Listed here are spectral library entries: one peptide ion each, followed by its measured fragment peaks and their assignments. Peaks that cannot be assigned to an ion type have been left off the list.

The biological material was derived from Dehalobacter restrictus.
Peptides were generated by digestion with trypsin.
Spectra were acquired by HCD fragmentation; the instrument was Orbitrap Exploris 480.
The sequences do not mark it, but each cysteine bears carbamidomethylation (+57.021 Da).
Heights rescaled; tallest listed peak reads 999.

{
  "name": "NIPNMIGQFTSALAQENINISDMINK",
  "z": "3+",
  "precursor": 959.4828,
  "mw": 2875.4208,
  "mz_array": [120.081, 129.102, 130.086, 147.113, 200.139, 228.135, 261.156, 343.143, 374.240, 456.227, 505.280, 570.270, 641.307, 683.355, 707.339, 820.422, 934.466, 1161.591, 1290.635, 1370.674, 1418.693, 1489.730],
  "intensity_array": [129, 203, 106, 237, 999, 372, 349, 319, 118, 204, 191, 109, 163, 115, 444, 182, 480, 282, 209, 215, 109, 139],
  "ann": ["imm F", "y1-H2O", "y1-NH3", "y1", "a2", "b2", "y2", "int(PNM)", "y3", "int(IPNM)", "y4", "b5", "int(PNMIGQ)", "b6", "y6", "y7", "y8", "y10", "y11", "b13-NH3", "y12", "y13"]
}
Est. probability: 99%

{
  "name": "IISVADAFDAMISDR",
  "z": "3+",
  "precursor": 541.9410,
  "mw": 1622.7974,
  "mz_array": [120.081, 175.119, 199.181, 227.175, 296.197, 314.208, 316.167, 373.173, 377.178, 490.262, 621.301, 692.337, 807.364],
  "intensity_array": [999, 327, 292, 129, 137, 61, 334, 57, 300, 393, 234, 180, 194],
  "ann": ["imm F", "y1", "a2", "b2", "b3-H2O", "b3", "int(AMI)", "int(SVAD)", "y3", "y4", "y5", "y6", "y7"]
}
Est. probability: 99%

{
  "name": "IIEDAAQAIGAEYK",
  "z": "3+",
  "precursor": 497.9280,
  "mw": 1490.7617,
  "mz_array": [129.102, 130.086, 136.076, 147.113, 199.181, 227.176, 242.150, 258.109, 310.177, 316.114, 371.192, 429.198, 471.243, 542.282, 567.278, 613.320, 680.366, 751.400, 862.428],
  "intensity_array": [234, 123, 999, 228, 128, 63, 34, 73, 136, 37, 35, 46, 32, 82, 312, 46, 101, 106, 103],
  "ann": ["y1-H2O", "y1-NH3", "imm Y", "y1", "a2", "b2", "int(AIG)", "int(DAA)", "y2", "int(EDA)", "int(IGAE)", "int(IEDA)", "b4", "b5", "y5", "b6", "y6", "y7", "y8-NH3"]
}
Est. probability: 99%